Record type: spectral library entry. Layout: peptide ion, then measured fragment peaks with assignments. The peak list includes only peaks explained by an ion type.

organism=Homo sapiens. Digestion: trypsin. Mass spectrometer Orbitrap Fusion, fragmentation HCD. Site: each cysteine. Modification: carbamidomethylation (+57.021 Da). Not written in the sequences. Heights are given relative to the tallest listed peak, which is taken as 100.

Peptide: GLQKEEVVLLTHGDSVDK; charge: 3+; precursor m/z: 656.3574
858.398 100 <y(8)+>
757.349 79 <y(7)+>
620.290 68 <y(6)+>
883.491 65 <b(8)+>
971.482 59 <y(9)+>
784.422 57 <b(7)+>
143.118 54 <a(2)+>
1084.568 46 <y(10)+>
996.574 45 <b(9)+>
147.113 41 <y(1)+>
262.141 33 <y(2)+>
834.944 33 <y(15)++>
379.178 33 <y(7)++>
650.684 30 <prec-NH3+++>
171.114 28 <b(2)+>
448.243 26 <y(4)+>
429.703 26 <y(8)++>
771.404 22 <y(14)++ 13C>
299.173 20 <b(3)+>
770.896 20 <y(14)++>
486.249 20 <y(9)++>
1183.641 19 <y(11)+>
890.472 17 <y(16)-NH3++>
760.410 16 <b(14)++>
650.350 15 <prec-H2O+++>
592.330 15 <y(11)++>
706.882 14 <y(13)++ 13C>
542.788 13 <y(10)++>
910.984 13 <b(17)++>
556.311 12 <b(5)+>
706.379 12 <y(13)++>
761.890 11 <y(14)-H2O++>
239.115 11 <internal TH>
442.251 10 <b(8)++>
1109.660 10 <b(10)+>
563.268 10 <y(5)+>
1210.714 10 <b(11)+>
215.140 9 <internal LT>
358.162 9 <internal EEV>
953.470 7 <y(9)-H2O+>
739.342 7 <y(7)-H2O+>
794.923 7 <b(15)-H2O++>
Probability: 99%

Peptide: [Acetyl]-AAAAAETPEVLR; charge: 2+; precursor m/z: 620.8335
256.130 100 <b(3)+>
914.498 72 <y(8)+>
185.093 68 <b(2)+>
327.168 60 <b(4)+>
843.460 54 <y(7)+>
985.536 47 <y(9)+>
613.369 43 <y(5)+>
86.097 41 <immonium L/I>
714.417 41 <y(6)+>
398.205 15 <b(5)+>
228.135 15 <a(3)+>
175.120 12 <y(1)+>
825.450 12 <y(7)-H2O+>
143.082 9 <internal AA>
896.487 9 <y(8)-H2O+>
967.524 8 <y(9)-H2O+>
214.119 8 <internal AAA>
201.124 7 <internal EV-CO>
1056.572 6 <y(10)+>
387.273 5 <y(3)+>
229.118 5 <internal EV>
115.087 4 <internal AA-CO>
288.204 4 <y(2)+>
102.056 4 <immonium E>
527.249 4 <b(6)+>
201.089 3 <internal AE>
596.347 3 <y(5)-NH3+>
484.266 3 <y(9)-H2O++>
448.748 3 <y(8)-H2O++>
326.173 2 <internal PEV>
272.127 2 <internal AAE>
343.163 2 <internal AAAE>
302.136 2 <internal AET>
227.104 2 <internal PE>
373.175 2 <internal AAET>
516.321 1 <y(4)+>
696.405 1 <y(6)-H2O+>
Probability: 99%

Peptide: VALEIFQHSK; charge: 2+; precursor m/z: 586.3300
86.097 100 <immonium L/I>
171.114 53 <b(2)+>
646.333 48 <y(5)+>
888.459 47 <y(7)+>
759.418 47 <y(6)+>
110.072 41 <immonium H>
143.118 36 <a(2)+>
1001.542 30 <y(8)+>
243.135 26 <internal LE>
371.206 26 <y(3)+>
129.103 22 <y(1)-H2O+>
501.274 22 <y(8)++>
215.140 19 <internal LE-CO>
120.082 19 <immonium F>
284.199 17 <b(3)+>
84.082 15 <immonium K-NH3>
870.453 14 <y(7)-H2O+>
499.265 14 <y(4)+>
185.129 13 <internal AL>
413.246 13 <b(4)+>
157.134 12 <internal AL-CO>
147.113 12 <y(1)+>
1072.581 11 <y(9)+>
314.173 9 <internal ALE>
536.799 9 <y(9)++>
435.726 9 <y(7)-H2O++>
234.147 9 <y(2)+>
84.045 8 <immonium E-H2O>
481.250 7 <y(4)-H2O+>
102.056 7 <immonium E>
101.072 7 <immonium Q>
130.087 6 <y(1)-NH3+>
482.238 6 <y(4)-NH3+>
353.194 6 <y(3)-H2O+>
444.735 5 <y(7)++>
225.099 5 <internal HS>
741.402 4 <y(6)-H2O+>
380.210 4 <y(6)++>
628.322 4 <y(5)-H2O+>
983.531 4 <y(8)-H2O+>
385.245 4 <a(4)+>
413.192 4 <internal FQH>
427.257 4 <internal ALEI>
Probability: 99%

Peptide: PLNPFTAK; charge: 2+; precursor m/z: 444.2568
70.066 100 <immonium P>
86.097 78 <immonium L/I>
183.150 53 <a(2)+>
563.321 26 <y(5)+>
677.365 23 <y(6)+>
211.145 22 <b(2)+>
129.103 20 <y(1)-H2O+>
147.113 18 <y(1)+>
120.081 17 <immonium F>
325.189 12 <b(3)+>
790.449 12 <y(7)+>
84.082 12 <immonium K-NH3>
130.087 9 <y(1)-NH3+>
319.199 9 <y(3)+>
74.061 8 <immonium T>
218.151 7 <y(2)+>
201.124 6 <y(2)-NH3+>
660.337 5 <y(6)-NH3+>
346.178 4 <internal PFT>
359.172 3 <internal NPF>
659.353 3 <y(6)-H2O+>
466.268 3 <y(4)+>
545.310 3 <y(5)-H2O+>
773.417 3 <y(7)-NH3+>
328.166 3 <internal PFT-H2O>
417.215 3 <internal PFTA>
245.130 2 <internal PF>
460.222 2 <internal NPFT>
228.135 2 <internal LN>
200.140 2 <y(2)-H2O+>
212.104 2 <internal NP>
87.056 2 <immonium N>
422.241 2 <b(4)+>
217.135 2 <internal PF-CO>
Probability: 90%

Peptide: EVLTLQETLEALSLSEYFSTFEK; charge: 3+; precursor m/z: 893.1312
1137.513 100 <y(9)+>
1337.632 51 <y(11)+>
921.439 50 <y(7)+>
611.305 39 <y(5)+>
758.375 35 <y(6)+>
1250.598 33 <y(10)+>
1050.485 33 <y(8)+>
201.124 29 <a(2)+>
425.240 25 <b(4)-H2O+>
229.119 22 <b(2)+>
524.274 21 <y(4)+>
1156.616 20 <b(10)+>
1009.569 18 <b(9)-H2O+>
423.226 18 <y(3)+>
896.478 17 <b(8)-H2O+>
1227.651 15 <b(11)+>
538.331 12 <b(5)-H2O+>
1209.641 12 <b(11)-H2O+>
914.491 12 <b(8)+>
1450.714 12 <y(12)+>
1027.568 11 <b(9)+>
215.140 10 <internal LT>
1319.619 10 <y(11)-H2O+>
443.248 10 <b(4)+>
276.155 9 <y(2)+>
1522.748 9 <y(13)+ 13C>
342.202 8 <b(3)+>
187.144 8 <internal LT-CO>
795.416 8 <b(7)-H2O+>
1010.546 8 <b(9)-NH3+>
324.192 8 <b(3)-H2O+>
1119.492 8 <y(9)-H2O+>
1650.774 7 <y(14)+>
813.424 7 <b(7)+>
1210.618 7 <b(11)-NH3+>
243.133 7 <internal LE>
684.389 7 <b(6)+>
897.463 7 <b(8)-NH3+>
1032.474 6 <y(8)-H2O+>
472.240 6 <internal TLQE>
217.082 6 <internal SE>
343.199 6 <internal TLQ>
258.145 6 <y(2)-H2O+>
556.331 5 <b(5)+>
1521.748 5 <y(13)+>
1432.697 5 <y(12)-H2O+>
211.107 5 <b(2)-H2O+>
1232.588 5 <y(10)-H2O+>
1320.599 5 <y(11)-NH3+>
380.148 5 <internal SEY>
Probability: 99%